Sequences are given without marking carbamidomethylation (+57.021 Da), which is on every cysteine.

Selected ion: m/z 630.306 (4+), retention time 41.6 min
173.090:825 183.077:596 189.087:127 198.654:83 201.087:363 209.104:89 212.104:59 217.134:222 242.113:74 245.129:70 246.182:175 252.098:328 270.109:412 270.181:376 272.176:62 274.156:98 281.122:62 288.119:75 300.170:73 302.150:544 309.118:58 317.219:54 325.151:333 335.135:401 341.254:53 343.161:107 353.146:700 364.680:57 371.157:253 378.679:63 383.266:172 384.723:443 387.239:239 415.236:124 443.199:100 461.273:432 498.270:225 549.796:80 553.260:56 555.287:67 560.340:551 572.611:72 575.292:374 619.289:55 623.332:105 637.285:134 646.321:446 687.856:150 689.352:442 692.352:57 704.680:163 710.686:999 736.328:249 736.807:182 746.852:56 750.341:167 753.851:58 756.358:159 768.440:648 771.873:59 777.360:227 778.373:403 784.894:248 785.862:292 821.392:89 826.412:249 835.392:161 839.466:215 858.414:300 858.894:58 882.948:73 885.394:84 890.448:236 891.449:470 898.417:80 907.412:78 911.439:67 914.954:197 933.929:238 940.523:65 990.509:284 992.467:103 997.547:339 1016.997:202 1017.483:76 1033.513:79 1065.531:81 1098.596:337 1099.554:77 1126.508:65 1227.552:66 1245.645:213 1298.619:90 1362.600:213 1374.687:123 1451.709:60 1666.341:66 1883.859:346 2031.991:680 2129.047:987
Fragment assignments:
* 173.090 = a2
* 183.077 = b2-H2O
* 201.087 = b2
* 246.182 = y2
* 270.109 = b3-H2O
* 288.119 = b3
* 302.150 = int(PGF)
* 317.219 = y3
* 343.161 = int(STPG)
* 371.157 = b4-H2O
* 384.723 = y8²⁺
* 415.236 = int(PGFI)
* 461.273 = y5
* 549.796 = y12²⁺
* 560.340 = y6
* 572.611 = y17³⁺
* 619.289 = int(PGFIM(+15.99)G)
* 623.332 = y13²⁺
* 637.285 = b12²⁺
* 687.856 = y14²⁺
* 710.686 = y21³⁺
* 768.440 = y8
* 784.894 = y16²⁺
* 826.412 = y17-CH4SO²⁺
* 839.466 = y9
* 858.414 = y17²⁺
* 914.954 = y18²⁺
* 940.523 = y10
* 997.547 = y11
* 1016.997 = y20²⁺
* 1065.531 = y21²⁺
* 1098.596 = y12
* 1126.508 = b11-H2O
* 1245.645 = y13
* 1374.687 = y14
Rank 1: EASTPGFIM(+15.99)GHEFTGTAHAVGSAVK (99%)
Mods: oxidation on M9 | Explained intensity: 44% | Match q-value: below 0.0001 | Protein match: S-(Hydroxymethyl)glutathione dehydrogenase (SMACR_00118, A0A8S8ZQR7) | Location: 65-89 | Species: Sordaria macrospora | Neutral mass: 2517.195 Da | Order not shown by the fragments: E1-A2, G6-F7, G10-H11, H18-A19, G21-S22, V24-K25

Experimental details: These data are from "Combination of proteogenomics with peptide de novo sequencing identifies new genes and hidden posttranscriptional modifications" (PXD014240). The sample under study is from Sordaria macrospora. Recorded for this sample: strain: R19027 (wild type); genotype: wild type; genome: PRJNA391581; material: mycelium; time: 7 days; medium: BMM liquid medium; method: trypsin digestion, pH 8. Enzymatic digestion was performed using trypsin.